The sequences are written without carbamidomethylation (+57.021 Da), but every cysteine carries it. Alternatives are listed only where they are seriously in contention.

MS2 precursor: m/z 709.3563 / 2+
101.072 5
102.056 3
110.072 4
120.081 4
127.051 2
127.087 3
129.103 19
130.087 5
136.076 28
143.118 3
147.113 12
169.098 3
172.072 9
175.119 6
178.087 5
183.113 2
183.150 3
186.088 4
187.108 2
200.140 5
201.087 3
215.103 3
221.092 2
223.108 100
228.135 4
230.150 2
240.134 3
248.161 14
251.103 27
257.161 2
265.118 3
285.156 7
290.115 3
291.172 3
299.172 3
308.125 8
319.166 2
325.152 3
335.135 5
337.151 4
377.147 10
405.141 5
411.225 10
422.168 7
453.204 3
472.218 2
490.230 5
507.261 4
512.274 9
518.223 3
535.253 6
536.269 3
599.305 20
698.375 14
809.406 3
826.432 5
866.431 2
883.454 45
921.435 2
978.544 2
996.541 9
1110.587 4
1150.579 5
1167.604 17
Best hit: SYGNLGQVSTYTK
Estimated confidence: 99%
Alternative assignments: none found
Intensity explained: 83% | Bond coverage: 11 of 12 | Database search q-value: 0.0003 | Neutral mass: 1416.698 Da
Fragment matches: 101.072 [imm. Q], 129.103 [y1-H2O], 130.087 [y1-NH3], 136.076 [imm. Y], 147.113 [y1], 169.098 [int(VS-H2O)], 172.072 [int(GN)], 186.088 [int(GQ)], 187.108 [int(VS)], 200.140 [int(NL-CO)], 221.092 [int(YG)], 223.108 [a2], 228.135 [int(NL)], 230.150 [y2-H2O], 248.161 [y2], 251.103 [b2], 265.118 [int(TY)], 285.156 [int(GNL)], 290.115 [b3-H2O], 299.172 [int(LGQ)], 308.125 [b3], 335.135 [int(YGN)], 405.141 [b4-NH3], 411.225 [y3], 422.168 [b4], 507.261 [a5], 512.274 [y4], 518.223 [b5-NH3], 535.253 [b5], 599.305 [y5], 698.375 [y6], 809.406 [y7-NH3], 826.432 [y7], 866.431 [y8-NH3], 883.454 [y8], 996.541 [y9], 1110.587 [y10], 1150.579 [y11-NH3], 1167.604 [y11]

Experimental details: Conditions of this sample: material: dried whole insect powder. Digested with trypsin. Spectra were acquired on Q Exactive HF.